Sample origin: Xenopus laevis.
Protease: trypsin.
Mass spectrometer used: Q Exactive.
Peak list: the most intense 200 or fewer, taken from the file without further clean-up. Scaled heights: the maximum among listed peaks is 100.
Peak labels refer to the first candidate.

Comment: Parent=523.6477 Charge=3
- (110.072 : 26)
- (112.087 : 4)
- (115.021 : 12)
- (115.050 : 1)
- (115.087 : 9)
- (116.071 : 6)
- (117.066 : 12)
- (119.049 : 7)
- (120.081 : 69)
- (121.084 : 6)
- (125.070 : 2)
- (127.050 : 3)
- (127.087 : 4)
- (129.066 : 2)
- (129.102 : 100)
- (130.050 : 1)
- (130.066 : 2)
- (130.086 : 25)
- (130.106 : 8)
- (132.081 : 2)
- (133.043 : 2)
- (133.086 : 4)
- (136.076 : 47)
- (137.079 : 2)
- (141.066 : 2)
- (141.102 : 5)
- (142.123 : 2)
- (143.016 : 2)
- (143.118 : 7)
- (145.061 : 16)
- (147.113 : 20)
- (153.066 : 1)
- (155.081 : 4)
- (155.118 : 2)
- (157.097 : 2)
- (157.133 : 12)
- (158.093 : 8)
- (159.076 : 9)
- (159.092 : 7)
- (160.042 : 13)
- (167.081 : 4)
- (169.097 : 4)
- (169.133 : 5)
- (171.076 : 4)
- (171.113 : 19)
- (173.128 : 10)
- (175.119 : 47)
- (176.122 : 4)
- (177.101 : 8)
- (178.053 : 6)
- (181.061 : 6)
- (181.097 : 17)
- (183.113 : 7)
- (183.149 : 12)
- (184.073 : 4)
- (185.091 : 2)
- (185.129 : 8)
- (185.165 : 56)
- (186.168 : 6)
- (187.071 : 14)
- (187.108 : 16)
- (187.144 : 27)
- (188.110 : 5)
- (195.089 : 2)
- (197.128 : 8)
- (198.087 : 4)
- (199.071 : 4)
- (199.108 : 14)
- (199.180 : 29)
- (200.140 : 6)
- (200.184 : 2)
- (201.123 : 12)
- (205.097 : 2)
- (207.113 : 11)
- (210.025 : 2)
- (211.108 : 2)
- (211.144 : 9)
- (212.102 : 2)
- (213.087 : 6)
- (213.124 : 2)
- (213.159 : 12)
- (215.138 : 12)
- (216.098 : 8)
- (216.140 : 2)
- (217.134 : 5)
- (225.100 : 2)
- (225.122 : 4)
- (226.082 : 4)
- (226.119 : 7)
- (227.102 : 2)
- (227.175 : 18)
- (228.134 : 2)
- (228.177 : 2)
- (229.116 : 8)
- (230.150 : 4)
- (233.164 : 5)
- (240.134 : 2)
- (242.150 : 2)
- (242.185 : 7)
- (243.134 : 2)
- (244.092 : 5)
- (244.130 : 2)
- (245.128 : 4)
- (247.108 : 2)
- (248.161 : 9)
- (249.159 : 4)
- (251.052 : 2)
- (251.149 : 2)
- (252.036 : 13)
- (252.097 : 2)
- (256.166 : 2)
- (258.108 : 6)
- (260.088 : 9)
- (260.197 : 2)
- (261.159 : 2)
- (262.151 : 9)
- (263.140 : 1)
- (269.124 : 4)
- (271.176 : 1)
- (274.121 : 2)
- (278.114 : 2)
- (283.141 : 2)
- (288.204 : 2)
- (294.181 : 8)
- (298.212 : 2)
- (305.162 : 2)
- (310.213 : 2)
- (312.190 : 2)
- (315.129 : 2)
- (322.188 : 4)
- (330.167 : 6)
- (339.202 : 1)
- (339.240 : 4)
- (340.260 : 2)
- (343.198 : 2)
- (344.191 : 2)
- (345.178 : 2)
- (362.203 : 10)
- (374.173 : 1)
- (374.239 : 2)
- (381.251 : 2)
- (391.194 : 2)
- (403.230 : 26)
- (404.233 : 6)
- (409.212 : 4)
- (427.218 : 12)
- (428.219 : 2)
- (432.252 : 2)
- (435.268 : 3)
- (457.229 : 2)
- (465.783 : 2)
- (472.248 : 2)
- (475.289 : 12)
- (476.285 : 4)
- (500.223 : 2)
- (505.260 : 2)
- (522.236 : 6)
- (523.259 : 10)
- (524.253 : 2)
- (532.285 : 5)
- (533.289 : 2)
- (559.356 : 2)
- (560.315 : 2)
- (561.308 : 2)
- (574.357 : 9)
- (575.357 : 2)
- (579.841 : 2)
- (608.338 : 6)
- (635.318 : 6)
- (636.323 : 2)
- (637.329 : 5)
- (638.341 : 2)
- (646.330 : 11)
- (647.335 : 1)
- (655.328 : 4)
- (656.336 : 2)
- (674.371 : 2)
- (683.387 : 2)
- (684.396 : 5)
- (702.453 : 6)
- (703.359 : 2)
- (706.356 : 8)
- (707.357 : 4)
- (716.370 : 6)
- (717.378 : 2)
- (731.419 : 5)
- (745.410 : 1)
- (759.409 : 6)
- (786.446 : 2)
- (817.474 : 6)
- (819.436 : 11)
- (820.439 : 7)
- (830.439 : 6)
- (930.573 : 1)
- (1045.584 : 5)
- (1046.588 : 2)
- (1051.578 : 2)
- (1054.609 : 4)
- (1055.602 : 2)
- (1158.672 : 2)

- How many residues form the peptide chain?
  Number of residues: 14.

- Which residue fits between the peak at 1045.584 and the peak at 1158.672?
  Spacing 113.088 -> leucine or isoleucine (L/I), residue mass 113.084.

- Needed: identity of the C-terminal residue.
  Lysine (K)

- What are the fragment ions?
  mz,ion
116.071,y2-NH3^2+
129.102,y1-H2O
130.086,y1-NH3
147.113,y1
185.165,a2
186.168,a2 isotope
213.159,b2
230.150,y2-H2O
248.161,y2
310.213,b3
344.191,y3-H2O
345.178,y3-NH3
362.203,y3
465.783,y8^2+
475.289,y4
574.357,y5
575.357,y5 isotope
579.841,y10^2+
702.453,y6
817.474,y7
930.573,y8
1045.584,y9
1046.588,y9 isotope
1158.672,y10

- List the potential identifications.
  LVPTLDLDKVINTK [high, 99%]

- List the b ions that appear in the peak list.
  b2 and b3.

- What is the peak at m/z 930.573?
  That peak, m/z 930.573, is y8: the last 8 residues (LDKVINTK), charge 1+.

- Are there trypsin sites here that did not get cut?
  The missed-cleavage count is 1, with no cut after K9.